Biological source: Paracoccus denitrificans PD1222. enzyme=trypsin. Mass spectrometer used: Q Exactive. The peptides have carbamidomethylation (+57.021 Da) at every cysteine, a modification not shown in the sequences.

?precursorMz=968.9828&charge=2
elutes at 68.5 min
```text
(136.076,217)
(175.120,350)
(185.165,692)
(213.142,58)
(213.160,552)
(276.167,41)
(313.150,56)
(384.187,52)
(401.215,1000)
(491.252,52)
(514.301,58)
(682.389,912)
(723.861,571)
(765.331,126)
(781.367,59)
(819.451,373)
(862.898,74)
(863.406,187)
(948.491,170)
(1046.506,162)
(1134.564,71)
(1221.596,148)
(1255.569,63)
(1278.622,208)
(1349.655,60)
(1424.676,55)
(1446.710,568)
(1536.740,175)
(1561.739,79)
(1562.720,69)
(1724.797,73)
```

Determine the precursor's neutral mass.
The calculation (m/z − 1.00728) × 2 returns 1935.951 Da.

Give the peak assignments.
175.120 y1 +R
401.215 y3 +PE
514.301 y4 +I
682.389 y6 +PA
819.451 y7 +H
948.491 y8 +E
1134.564 y9 +W
1221.596 y10 +S
1278.622 y11 +G
1349.655 y12 +A
1446.710 y13 +P
723.861 y13++
1561.739 y14 +D
781.367 y14++
1724.797 y15 +Y
862.898 y15++
213.160 b2 +VI
491.252 b4 +YD
1255.569 b11
1536.740 b14 +PAI
384.187 y3-NH3
185.165 a2
313.150 int. PAGS
136.076 imm. Y

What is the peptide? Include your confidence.
VIYDPAGSWEHPAIPER (99%)

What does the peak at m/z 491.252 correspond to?
The peak at m/z 491.252 comes from b4, that is, the first 4 residues (VIYD), charge 1+.

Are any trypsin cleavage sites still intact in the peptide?
The peptide contains none.

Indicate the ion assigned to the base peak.
The ion at m/z 401.215 is y3, corresponding to the last 3 residues (PER), charge 1+.

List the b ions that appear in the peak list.
b2, b4, b11 and b14.